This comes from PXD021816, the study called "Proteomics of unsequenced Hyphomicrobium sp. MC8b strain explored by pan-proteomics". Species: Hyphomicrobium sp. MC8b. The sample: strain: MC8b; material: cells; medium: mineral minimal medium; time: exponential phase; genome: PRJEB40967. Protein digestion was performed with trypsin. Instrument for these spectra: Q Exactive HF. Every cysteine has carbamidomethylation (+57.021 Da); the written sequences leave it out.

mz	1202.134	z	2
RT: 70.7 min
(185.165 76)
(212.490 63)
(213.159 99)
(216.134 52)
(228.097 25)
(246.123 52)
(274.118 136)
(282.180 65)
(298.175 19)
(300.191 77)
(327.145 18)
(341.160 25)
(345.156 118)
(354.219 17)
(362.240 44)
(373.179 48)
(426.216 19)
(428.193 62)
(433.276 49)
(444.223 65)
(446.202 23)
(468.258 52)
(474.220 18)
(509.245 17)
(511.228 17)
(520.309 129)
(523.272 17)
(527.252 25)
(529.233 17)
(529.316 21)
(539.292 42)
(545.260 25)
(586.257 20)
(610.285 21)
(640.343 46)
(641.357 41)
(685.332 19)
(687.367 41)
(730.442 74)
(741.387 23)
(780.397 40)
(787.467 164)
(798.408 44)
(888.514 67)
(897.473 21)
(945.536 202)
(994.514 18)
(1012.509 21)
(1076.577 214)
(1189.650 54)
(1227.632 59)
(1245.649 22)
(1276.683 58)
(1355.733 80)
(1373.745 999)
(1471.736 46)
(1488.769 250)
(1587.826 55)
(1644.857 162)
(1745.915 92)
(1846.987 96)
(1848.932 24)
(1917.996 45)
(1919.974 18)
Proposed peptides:
1) IVSWATTGVDPSIMGTGPISASKK	0.99
Formula: C106H175N27O34S; Theoretical neutral mass: 2402.2515 Da; Matched intensity: 83%; Backbone bonds with an ion: 18 of 23; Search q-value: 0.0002; Neutral mass: 2402.253 Da; Stretches of unproven order: I1-V2, A5-T6, P18-I19, S22-K24
Annotated peaks:
185.165 → a2
213.159 → b2
216.134 → internal SK
246.123 → internal SW-CO
274.118 → internal SW
282.180 → b3-H2O
298.175 → internal PSI
300.191 → b3
327.145 → internal SWA-H2O
345.156 → internal SWA
362.240 → y3
433.276 → y4
444.223 → internal VSWA
446.202 → internal SWAT
468.258 → b4-H2O
520.309 → y5
539.292 → b5-H2O
640.343 → b6-H2O
687.367 → y14 2+
730.442 → y7
741.387 → b7-H2O
787.467 → y8
798.408 → b8-H2O
888.514 → y9
897.473 → b9-H2O
945.536 → y10
1012.509 → b10-H2O
1076.577 → y11
1189.650 → y12
1276.683 → y13
1355.733 → y14-H2O
1373.745 → y14
1471.736 → y15-NH3
1488.769 → y15
1587.826 → y16
1644.857 → y17
1745.915 → y18
1917.996 → y20